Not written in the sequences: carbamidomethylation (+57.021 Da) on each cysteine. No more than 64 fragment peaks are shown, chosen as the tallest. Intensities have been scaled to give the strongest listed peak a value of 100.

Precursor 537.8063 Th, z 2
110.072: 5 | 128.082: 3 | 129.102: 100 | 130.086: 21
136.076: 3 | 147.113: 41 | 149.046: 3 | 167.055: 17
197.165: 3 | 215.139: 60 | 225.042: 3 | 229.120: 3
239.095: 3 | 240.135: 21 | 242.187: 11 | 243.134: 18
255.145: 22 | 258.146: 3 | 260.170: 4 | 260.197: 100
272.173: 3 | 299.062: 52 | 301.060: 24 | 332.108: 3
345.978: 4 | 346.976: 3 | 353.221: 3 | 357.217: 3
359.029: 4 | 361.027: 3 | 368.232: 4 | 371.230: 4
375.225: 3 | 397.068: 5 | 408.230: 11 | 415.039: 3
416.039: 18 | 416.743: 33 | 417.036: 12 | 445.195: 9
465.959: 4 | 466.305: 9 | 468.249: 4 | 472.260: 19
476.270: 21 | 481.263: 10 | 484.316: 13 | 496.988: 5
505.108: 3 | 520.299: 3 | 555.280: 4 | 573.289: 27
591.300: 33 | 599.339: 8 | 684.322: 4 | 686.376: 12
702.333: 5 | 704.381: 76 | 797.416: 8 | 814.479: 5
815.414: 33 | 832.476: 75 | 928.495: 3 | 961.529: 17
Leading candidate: LEKLDTDLK
Reliability: firm, 99%
Competing matches: none close
Modified residues: none | Chemical formula: C47H83N11O17 | Error: +1.1 ppm | Intensity explained: 77% | Protein: COP9 signalosome complex subunit 1 (GPS1, Q13098) | Order taken from the database: none
Annotated peaks:
| m/z | ion |
|---|---|
| 147.113 | y1 |
| 260.197 | y2 |
| 375.225 | y3 |
| 476.270 | y4 |
| 591.300 | y5 |
| 704.381 | y6 |
| 832.476 | y7 |
| 416.743 | y7^2 |
| 961.529 | y8 |
| 481.263 | y8^2 |
| 243.134 | b2 |
| 371.230 | b3 |
| 484.316 | b4 |
| 599.339 | b5 |
| 815.414 | b7 |
| 928.495 | b8 |
| 129.102 | y1-H2O |
| 130.086 | y1-NH3 |
| 242.187 | y2-H2O |
| 357.217 | y3-H2O |
| 573.289 | y5-H2O |
| 686.376 | y6-H2O |
| 408.230 | y7-NH3^2 |
| 472.260 | y8-H2O^2 |
| 353.221 | b3-H2O |
| 466.305 | b4-H2O |
| 215.139 | a2 |
| 229.120 | internal LD |
| 240.135 | internal EK-H2O |
| 258.146 | internal EK |
| 332.108 | internal DTD |
| 445.195 | internal LDTD |

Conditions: Species: Homo sapiens. Protease: trypsin. Frag. method: HCD.